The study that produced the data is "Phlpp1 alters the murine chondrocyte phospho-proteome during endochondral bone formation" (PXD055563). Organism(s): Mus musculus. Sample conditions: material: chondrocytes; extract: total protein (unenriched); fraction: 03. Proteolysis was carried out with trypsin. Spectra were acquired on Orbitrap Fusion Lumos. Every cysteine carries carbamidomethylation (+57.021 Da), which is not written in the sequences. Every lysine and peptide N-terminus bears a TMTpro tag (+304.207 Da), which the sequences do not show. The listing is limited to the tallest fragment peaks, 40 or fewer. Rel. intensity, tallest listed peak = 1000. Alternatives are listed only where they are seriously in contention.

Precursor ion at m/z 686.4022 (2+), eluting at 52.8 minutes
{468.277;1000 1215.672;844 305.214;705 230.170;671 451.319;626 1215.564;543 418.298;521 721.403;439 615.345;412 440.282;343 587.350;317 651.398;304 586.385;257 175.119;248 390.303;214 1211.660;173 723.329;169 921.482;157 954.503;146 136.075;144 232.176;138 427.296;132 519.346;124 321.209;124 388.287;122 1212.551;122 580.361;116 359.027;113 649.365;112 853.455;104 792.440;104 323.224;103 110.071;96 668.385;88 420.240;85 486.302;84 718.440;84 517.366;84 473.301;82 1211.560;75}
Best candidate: LTSDAEK (prob. 99%)
Molecular formula: C47[13C]14H104N10[15N]4O20 | Theoretical neutral mass: 1370.7902 Da | Precursor error: -0.3 ppm | Share of listed intensity explained: 34% | Bonds covered: 5 of 6 | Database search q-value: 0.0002 | Stretches of unproven order: S3-D4
Annotated peaks: 451.319 is y1, 580.361 is y2, 651.398 is y3, 853.455 is y5, 954.503 is y6, 418.298 is b1, 519.346 is b2, 721.403 is b4, 792.440 is b5, 921.482 is b6, 390.303 is a1, 305.214 is tag ion